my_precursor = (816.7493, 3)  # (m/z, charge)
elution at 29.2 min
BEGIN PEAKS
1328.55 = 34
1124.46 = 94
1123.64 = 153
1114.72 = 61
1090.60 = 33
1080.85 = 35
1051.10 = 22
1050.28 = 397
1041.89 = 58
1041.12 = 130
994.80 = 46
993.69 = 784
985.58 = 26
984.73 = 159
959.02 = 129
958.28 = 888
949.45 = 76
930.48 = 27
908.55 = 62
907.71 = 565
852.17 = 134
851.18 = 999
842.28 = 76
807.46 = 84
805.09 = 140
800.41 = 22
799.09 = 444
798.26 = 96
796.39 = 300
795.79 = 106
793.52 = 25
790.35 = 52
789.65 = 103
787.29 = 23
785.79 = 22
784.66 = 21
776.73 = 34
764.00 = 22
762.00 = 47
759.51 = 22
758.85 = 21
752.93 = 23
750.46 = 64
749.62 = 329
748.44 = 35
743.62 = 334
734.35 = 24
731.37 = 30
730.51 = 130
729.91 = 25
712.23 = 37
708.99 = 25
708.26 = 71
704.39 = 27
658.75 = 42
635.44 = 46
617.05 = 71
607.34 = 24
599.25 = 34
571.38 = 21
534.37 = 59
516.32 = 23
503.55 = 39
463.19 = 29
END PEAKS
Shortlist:
- TTM(ox)IATISPTSTHC(cam)VNTLNTLR	99%
Modified residues: oxidation on M3 and carbamidomethylation on C14
Calculated monoisotopic mass: 2447.2148 Da
Mass error: +4.6 ppm
Intensity explained: 62%
Bonds covered: 10 of 21
From protein: Kinesin-like protein (Tb11.02.2970, Q385N8)
Protein positions: 292-313
Order taken from the database: S8-P9, T10-S11, T12-H13, V15-R22
Fragment matches: {"930.48": "y_8", "1090.60": "y_9 +C(cam)", "1328.55": "y_11 +TH", "758.85": "y_13 2+ +TS", "851.18": "y_15 2+ +SP", "907.71": "y_16 2+ +I", "958.28": "y_17 2+ +T", "993.69": "y_18 2+ +A", "1050.28": "y_19 2+ +I", "1123.64": "y_20 2+ +M(ox)", "749.62": "y_20 3+", "463.19": "b_4", "534.37": "b_5 +A", "635.44": "b_6 +T", "748.44": "b_7 +I", "798.26": "y_14-H2O 2+", "984.73": "y_18-H2O 2+", "1041.12": "y_19-H2O 2+", "516.32": "b_5-H2O", "730.51": "b_7-H2O", "807.46": "y_14 2+ or a_8", "731.37": "b_7-H2O isotope"}

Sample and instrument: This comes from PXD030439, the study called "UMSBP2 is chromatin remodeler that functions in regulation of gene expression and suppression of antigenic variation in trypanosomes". Organism of origin: Trypanosoma brucei. Cell lysate passed over TbUMSBP2 affinity column; high-salt eluates separated by SDS-PAGE, bands excised and trypsin-digested; peptides analysed by LC-MS/MS on LTQ Orbitrap. The sample: material: cell lysate; treatment: affinity pull-down with TbUMSBP2 bait; extract: high-salt eluate, SDS-PAGE gel band, tryptic digest. Protease: trypsin. Precursors were fragmented using CID; instrument: LTQ Orbitrap. Fragments were measured at unit resolution, so match them within 0.5 m/z.